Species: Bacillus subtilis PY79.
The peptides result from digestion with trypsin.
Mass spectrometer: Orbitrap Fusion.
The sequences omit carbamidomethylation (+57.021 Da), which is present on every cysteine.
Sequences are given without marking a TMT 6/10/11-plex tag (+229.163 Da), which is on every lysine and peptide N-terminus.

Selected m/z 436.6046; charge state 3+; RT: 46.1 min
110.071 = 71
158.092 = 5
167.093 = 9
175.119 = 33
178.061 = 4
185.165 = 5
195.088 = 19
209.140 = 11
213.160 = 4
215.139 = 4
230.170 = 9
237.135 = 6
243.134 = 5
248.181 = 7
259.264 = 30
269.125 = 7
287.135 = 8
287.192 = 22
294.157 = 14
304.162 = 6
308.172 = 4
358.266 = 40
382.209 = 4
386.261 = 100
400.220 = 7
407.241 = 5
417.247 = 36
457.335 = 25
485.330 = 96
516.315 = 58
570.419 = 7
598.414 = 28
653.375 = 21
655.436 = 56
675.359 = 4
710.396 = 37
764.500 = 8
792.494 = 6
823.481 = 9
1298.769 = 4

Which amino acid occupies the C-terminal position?
Arginine (R)

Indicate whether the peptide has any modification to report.
Modifications to report: none.

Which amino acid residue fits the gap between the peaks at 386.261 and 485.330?
The peaks are 99.069 apart, matching valine (V) with residue mass 99.068.

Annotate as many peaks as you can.
y1 +R at 175.119 | y2 +E at 304.162 | y3 +L at 417.247 | y4 +V at 516.315 | y5 +H at 653.375 | y6 +G at 710.396 | y7 +I at 823.481 | b1 +G at 287.192 | b2 +V at 386.261 | b3 +V at 485.330 | b4 +I at 598.414 | b5 +G at 655.436 | b6 +H at 792.494 | y1-NH3 at 158.092 | y2-NH3 at 287.135 | y3-NH3 at 400.220 | a2 at 358.266 | a3 at 457.335 | a4 at 570.419 | a6 at 764.500 | int(GH-CO) at 167.093 | int(VI-CO) at 185.165 | int(GH) at 195.088 | int(HV-CO) at 209.140 | int(VI) at 213.160 | int(LE-CO) at 215.139 | int(HV) at 237.135 | int(LE) at 243.134 | int(GHV) at 294.157 | int(IGH) at 308.172 | int(VIGH) at 407.241 | imm. H at 110.071 | whole tag at 230.170

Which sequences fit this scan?
- GVVIGHVLER - 99%

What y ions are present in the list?
y1, y2, y3, y4, y5, y6 and y7.